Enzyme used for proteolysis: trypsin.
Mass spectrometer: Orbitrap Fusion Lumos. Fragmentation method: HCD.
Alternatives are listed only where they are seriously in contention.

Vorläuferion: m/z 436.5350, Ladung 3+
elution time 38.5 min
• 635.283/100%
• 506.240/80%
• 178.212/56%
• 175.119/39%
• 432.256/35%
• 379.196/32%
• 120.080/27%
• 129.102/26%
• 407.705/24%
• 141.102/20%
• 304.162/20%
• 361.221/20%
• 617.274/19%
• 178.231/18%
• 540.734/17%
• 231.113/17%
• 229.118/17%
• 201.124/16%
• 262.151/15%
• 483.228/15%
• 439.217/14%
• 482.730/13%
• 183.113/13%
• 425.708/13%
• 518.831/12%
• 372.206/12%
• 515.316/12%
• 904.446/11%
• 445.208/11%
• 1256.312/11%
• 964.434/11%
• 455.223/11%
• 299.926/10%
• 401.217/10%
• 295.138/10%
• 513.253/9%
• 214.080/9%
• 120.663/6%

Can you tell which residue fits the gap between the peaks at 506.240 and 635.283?
Spacing 129.043 -> glutamate (E), residue mass 129.043.

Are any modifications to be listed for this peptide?
Yes, this peptide carries a diglycine remnant of ubiquitin on K5.

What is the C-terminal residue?
Arginine (R)

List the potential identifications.
IDDSK[+114.0429]EAMER - 0.99

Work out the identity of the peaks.
175.119: y1
201.124: a2
229.118: b2
304.162: y2
439.217: y6++
445.208: int(DSK[+114.0429])
482.730: y7++
483.228: y7++ 13C
506.240: y4
617.274: y5-H2O
635.283: y5

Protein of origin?
Transformer-2 protein homolog alpha (TRA2A, Q13595), residues 170 to 179.

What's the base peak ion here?
m/z 635.283, ion y5, the last 5 residues (EAMER), charge 1+.

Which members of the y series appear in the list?
y1, y2, y4, y5, y6 and y7.

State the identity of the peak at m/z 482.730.
Assignment for m/z 482.730: y7++, i.e. the last 7 residues (SKEAMER), charge 2+.